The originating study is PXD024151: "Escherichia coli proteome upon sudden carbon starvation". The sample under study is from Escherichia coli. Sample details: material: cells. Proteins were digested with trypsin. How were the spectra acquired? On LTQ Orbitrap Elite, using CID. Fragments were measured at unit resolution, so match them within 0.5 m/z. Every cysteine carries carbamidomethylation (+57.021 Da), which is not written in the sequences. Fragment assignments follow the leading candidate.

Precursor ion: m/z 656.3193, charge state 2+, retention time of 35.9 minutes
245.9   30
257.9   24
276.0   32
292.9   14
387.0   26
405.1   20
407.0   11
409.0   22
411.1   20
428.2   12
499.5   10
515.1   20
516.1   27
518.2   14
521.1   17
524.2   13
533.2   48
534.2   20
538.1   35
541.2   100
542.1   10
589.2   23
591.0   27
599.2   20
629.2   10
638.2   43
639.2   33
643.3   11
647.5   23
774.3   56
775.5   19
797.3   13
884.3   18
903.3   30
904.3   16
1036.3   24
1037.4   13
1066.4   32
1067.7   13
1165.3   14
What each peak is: y2+ at 276.0 | y3+ at 405.1 | y4+ at 533.2 | y6+ at 774.3 | y7+ at 903.3 | y8+ at 1066.4 | b2+ at 245.9 | b3+ at 409.0 | b4+ at 538.1 | b8+ at 1036.3 | b9+ at 1165.3 | y4-H2O+ at 515.1 | y4-NH3+ at 516.1 | y5-H2O+ at 643.3 | b4-NH3+ at 521.1 | y4+ 13C at 534.2 | y6+ 13C at 775.5 | y7+ 13C at 904.3 | b8+ 13C at 1037.4
Candidate: MNYEIKQEEK
Match confidence: 99%
Lower-ranked matches: -
Mods: none | Elemental formula: C56H90N14O20S | Calculated mass: 1310.6177 Da | Precursor mass error: +4.9 ppm | Explained intensity: 51% | Organism: Escherichia coli | Stretches of unproven order: M1-N2, I5-K6